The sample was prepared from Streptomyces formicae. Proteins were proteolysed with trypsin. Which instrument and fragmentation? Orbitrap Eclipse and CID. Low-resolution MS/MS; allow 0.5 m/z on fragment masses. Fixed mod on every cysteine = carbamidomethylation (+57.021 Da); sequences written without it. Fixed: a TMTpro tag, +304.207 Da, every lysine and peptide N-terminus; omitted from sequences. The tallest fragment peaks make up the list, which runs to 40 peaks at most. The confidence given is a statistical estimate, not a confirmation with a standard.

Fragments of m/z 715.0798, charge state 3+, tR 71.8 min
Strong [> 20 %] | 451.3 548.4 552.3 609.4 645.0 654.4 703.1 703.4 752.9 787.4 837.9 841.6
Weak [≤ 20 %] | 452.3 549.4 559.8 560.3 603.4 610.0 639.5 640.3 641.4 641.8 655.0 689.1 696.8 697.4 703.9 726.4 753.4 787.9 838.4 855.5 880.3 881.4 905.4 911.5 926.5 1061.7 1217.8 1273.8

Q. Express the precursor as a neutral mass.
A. Neutral mass: 2142.218 Da; formula: (m/z − 1.00728) × 3.

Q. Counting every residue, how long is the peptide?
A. Number of residues: 15.

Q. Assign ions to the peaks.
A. 451.3 is y1+ | 452.3 is y1+ 13C | 552.3 is y2+ | 559.8 is b8++ | 609.4 is b9++ | 639.5 is y3+ | 640.3 is y3+ 13C | 645.0 is b10++ | 726.4 is y4+ | 752.9 is b12++ | 787.4 is b13-H2O++ | 837.9 is b14-H2O++ | 841.6 is b5+ | 855.5 is y5+ | 926.5 is y6+ | 1061.7 is b7+ | 1217.8 is b9+

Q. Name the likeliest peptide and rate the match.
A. QPVLVGYGVAESSTK, secure, 99%

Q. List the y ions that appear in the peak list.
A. y1, y2, y3, y4, y5 and y6.

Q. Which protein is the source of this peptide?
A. Dihydrolipoamide acetyltransferase component of pyruvate dehydrogenase complex (J4032_00505, A0ABY3WCD5), residues 118 to 132; it is shared, with other genes numbering 1.